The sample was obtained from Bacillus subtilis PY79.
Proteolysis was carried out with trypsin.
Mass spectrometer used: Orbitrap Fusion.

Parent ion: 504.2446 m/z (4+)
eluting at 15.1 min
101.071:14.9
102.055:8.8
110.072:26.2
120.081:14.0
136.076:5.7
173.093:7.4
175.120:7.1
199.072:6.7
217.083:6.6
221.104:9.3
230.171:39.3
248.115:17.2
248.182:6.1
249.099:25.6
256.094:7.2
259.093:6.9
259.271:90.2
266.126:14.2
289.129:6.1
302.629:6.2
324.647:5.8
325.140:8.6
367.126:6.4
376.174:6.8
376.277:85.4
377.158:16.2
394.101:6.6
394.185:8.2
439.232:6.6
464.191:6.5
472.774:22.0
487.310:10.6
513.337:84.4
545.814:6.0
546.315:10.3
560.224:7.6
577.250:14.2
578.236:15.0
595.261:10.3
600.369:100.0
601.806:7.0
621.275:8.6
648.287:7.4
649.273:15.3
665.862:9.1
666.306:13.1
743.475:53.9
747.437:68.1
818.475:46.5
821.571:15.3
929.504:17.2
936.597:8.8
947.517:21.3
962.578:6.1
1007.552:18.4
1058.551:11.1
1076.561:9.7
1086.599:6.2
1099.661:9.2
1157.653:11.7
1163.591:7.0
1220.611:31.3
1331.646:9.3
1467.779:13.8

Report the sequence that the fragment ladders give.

Precursor (4+) at m/z 504.2446: neutral mass 2012.949 Da.

Beginning at water plus a proton (19.018), read the y ions from the C-terminus:
y1 376.277: +357.259 = K(+229.16)
y2 513.337: +137.060 = H
y3 600.369: +87.032 = S
y4 747.437: +147.068 = F
y5 818.475: +71.038 = A
y6 947.517: +129.042 = E
y7 1076.561: +129.044 = E
y8 1163.591: +87.030 = S
y9 1220.611: +57.020 = G
MH+ - last y ion: 793.35 = residues left unassigned

With a proton (1.007) as the starting point, the b ladder from the N-terminus reads:
b2 266.126: +265.119 = maybe H + Q; order not shown
b3 394.185: +128.059 = Q
b5 595.261: +201.076 = maybe N + S; order not shown

From b 595.261, y 1220.611 and the neutral mass: 199.09 = maybe A + Q; order not shown

Sequence with mass gaps: <gap 265.119>Q<gap 201.076><gap 199.09>GSEEAFSHK[TMT6plex].

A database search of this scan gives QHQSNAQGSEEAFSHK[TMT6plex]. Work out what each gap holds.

The gap of 265.119 is QH, calculated 265.117.
The gap of 201.076 is SN, calculated 201.075.
The gap of 199.09 is AQ, calculated 199.096.
Peptide mass: 2012.950 Da (calculated).

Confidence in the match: 0.99
Assignments: y1 (376.277); y2 (513.337); y3 (600.369); y4 (747.437); y5 (818.475); y6 (947.517); y7 (1076.561); y8 (1163.591); y9 (1220.611); b2 (266.126); b3 (394.185); b5 (595.261); y6-H2O (929.504); y7-H2O (1058.551); y9-H2O 2+ (601.806); y10-NH3 (1331.646); b2-H2O (248.115); b2-NH3 (249.099); b3-H2O (376.174); b3-NH3 (377.158); b4-NH3 (464.191); b5-H2O (577.250); b5-NH3 (578.236); b5-H2O 2+ (289.129); b6-H2O (648.287); b6-NH3 (649.273); b6-H2O 2+ (324.647); b6-NH3 2+ (325.140); a1 (101.071); internal-SE-H2O (199.072); internal-SE (217.083); internal-EE (259.093); imm. E (102.055); imm. H (110.072); imm. F (120.081); intact tag (230.171)